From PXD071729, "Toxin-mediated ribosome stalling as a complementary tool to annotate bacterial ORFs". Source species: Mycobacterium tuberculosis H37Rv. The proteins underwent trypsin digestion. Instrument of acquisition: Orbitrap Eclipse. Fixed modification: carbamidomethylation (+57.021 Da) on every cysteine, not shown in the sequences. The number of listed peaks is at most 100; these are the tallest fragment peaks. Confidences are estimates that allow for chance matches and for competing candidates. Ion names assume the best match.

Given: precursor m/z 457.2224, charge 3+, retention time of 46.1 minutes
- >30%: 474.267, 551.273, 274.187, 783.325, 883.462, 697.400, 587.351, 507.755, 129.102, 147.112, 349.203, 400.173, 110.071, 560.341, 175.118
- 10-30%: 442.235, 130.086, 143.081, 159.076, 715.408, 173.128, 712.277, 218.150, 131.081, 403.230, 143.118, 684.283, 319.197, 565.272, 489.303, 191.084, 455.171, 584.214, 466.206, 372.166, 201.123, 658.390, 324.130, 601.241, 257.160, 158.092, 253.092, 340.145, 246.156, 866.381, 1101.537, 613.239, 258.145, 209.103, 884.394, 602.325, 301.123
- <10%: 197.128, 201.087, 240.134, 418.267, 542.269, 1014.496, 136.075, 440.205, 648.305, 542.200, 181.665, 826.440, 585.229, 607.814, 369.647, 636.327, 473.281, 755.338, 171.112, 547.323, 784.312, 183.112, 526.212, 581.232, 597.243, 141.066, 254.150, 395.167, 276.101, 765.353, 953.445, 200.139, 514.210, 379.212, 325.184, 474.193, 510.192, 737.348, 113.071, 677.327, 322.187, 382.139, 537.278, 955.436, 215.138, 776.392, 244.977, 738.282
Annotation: Imm-H 110.071, y1-NH3 158.092, y1 175.118, y2-NH3 257.160, y2 274.187, internal-AHD 324.130, b3 340.145, internal-HDE 382.139, y3 403.230, b4 455.171, y4 474.267, internal-HDEQ 510.192, b5 584.214, y5 587.351, y6 658.390, b6 712.277
Proposed peptide: MAHDEQALAEVR
Match confidence: 99%
Mods: none
Formula: C56H92N18O20S
Calculated mass: 1368.6456 Da
Share of listed intensity explained: 25%
From protein: Possible integral membrane protein (Rv1779c, O53930)
Residues: 242-253
Species: Mycobacterium tuberculosis
Observed mass: 1368.645 Da